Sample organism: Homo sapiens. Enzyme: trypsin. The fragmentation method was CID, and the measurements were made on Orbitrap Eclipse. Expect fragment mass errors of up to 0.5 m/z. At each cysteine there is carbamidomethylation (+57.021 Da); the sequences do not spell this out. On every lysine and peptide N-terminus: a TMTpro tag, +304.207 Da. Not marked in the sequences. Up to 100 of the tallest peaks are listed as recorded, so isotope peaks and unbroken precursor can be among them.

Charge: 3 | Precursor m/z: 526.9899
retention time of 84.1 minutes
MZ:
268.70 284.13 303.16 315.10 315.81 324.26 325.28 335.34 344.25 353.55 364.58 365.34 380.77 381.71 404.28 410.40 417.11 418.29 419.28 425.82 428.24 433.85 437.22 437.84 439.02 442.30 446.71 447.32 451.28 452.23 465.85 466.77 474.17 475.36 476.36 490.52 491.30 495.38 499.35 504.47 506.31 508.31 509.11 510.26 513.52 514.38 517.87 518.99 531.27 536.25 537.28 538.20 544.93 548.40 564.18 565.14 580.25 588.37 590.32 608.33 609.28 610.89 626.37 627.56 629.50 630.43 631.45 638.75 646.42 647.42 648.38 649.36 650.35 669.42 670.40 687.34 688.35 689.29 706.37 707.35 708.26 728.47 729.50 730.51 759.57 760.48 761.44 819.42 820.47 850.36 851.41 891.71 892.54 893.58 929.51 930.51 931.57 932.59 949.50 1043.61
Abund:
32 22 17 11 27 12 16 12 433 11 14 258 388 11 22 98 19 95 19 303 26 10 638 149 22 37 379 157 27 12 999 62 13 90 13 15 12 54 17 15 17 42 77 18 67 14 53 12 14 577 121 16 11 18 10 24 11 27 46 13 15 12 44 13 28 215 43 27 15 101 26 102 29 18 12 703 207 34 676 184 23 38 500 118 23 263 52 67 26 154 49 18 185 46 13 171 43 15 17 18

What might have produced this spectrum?
ITQLLGLPTYR
Reliability: 99%
Alternative assignments: nothing close

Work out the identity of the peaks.
268.70 (y4++), 380.77 (b4++), 410.40 (y7++), 418.29 (b1), 419.28 (b1 isotope), 428.24 (b5-H2O++), 437.22 (b5++), 465.85 (b6++), 536.25 (y4), 537.28 (y4 isotope), 630.43 (b3-NH3), 631.45 (b3-NH3 isotope), 647.42 (b3), 648.38 (b3 isotope), 649.36 (y5), 650.35 (y5 isotope), 706.37 (y6), 707.35 (y6 isotope), 760.48 (b4), 761.44 (b4 isotope), 819.42 (y7), 820.47 (y7 isotope), 930.51 (b6), 931.57 (b6 isotope)

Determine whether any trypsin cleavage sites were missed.
The peptide contains none.

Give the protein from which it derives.
Tubulin-specific chaperone D (TBCD, Q9BTW9), residues 969 to 979.

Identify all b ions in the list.
b1, b3, b4, b5 and b6.

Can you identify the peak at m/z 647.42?
At m/z 647.42 the ion is b3, which denotes the first 3 residues (ITQ), charge 1+.